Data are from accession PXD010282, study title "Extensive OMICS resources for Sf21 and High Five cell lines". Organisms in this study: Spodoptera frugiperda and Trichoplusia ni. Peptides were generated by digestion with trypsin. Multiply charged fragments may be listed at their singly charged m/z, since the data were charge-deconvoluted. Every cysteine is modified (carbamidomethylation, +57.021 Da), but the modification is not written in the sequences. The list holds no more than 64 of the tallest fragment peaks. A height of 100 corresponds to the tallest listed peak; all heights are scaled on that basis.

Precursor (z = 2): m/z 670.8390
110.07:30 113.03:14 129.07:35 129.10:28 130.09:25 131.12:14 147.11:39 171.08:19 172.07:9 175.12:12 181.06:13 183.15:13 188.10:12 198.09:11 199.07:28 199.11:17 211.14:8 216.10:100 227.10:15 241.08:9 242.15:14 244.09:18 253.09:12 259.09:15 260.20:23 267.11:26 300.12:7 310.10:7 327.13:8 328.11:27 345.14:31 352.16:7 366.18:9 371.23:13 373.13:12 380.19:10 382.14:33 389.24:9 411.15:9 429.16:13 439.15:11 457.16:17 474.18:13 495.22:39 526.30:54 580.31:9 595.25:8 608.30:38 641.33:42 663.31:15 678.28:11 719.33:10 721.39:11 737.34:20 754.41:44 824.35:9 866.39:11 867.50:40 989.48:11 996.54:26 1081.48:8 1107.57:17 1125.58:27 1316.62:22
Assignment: TNEELIDHEIK (confident)
Modified residues: none
Elemental formula: C57H93N15O22
Error: +1.1 ppm
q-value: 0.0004
Order not fixed by the main ion series: T1-N2
Fragment annotation: immonium H = 110.07, y_1-H2O = 129.10, y_1-NH3 = 130.09, y_1 = 147.11, a_2 = 188.10, b_2-H2O = 198.09, b_2-NH3 = 199.07, b_2 = 216.10, internal EE-H2O = 241.08, internal NE = 244.09, internal DH = 253.09, internal EE = 259.09, y_2 = 260.20, internal HE = 267.11, b_3-H2O = 327.13, b_3-NH3 = 328.11, b_3 = 345.14, internal IDH = 366.18, y_3-H2O = 371.23, internal NEE = 373.13, internal HEI = 380.19, internal DHE = 382.14, y_3 = 389.24, b_4-NH3 = 457.16, b_4 = 474.18, internal IDHE = 495.22, y_4 = 526.30, y_5 = 641.33, y_6 = 754.41, y_7 = 867.50, y_8 = 996.54, b_9 = 1081.48, y_9-H2O = 1107.57, y_9 = 1125.58